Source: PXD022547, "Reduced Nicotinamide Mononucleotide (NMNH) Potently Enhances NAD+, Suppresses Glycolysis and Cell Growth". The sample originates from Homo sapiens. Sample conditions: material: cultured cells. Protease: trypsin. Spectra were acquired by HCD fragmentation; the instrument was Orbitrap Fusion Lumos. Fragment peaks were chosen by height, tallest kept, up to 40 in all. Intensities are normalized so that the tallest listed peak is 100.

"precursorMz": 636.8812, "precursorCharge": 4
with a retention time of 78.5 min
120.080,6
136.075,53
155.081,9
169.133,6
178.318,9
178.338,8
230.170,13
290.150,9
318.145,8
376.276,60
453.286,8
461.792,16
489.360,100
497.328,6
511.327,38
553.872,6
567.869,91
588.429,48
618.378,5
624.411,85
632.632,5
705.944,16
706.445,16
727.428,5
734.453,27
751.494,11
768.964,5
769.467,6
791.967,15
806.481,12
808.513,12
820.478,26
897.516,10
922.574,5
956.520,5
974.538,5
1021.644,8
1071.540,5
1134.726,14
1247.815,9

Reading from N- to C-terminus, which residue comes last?
Lysine, i.e. K.

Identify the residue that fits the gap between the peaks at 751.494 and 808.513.
The two peaks differ by 57.019; this matches glycine (G), residue mass 57.021.

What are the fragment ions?
489.360  y2
567.869  b6++
624.411  b7++
376.276  y1
136.075  imm(Y)
588.429  y3
511.327  b5++
734.453  b9++
820.478  b11++
706.445  b8++ isotope
705.944  b8++
461.792  b4++
791.967  b10++
1134.726  b6
230.170  whole tag
808.513  y5
751.494  y4
897.516  b13++
1247.815  b7
155.081  internal GP
318.145  internal PGY
1021.644  b5
453.286  y6++
632.632  prec-NH3++++
922.574  b4

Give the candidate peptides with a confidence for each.
(tmt)-K(tmt)AYTVLLYGN(deam)GPGYVLK(tmt) 99%

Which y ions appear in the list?
y1, y2, y3, y4, y5 and y6.

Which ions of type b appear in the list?
b4, b5, b6, b7, b8, b9, b10, b11 and b13.

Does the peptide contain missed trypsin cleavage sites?
Missed sites: 1, after K1.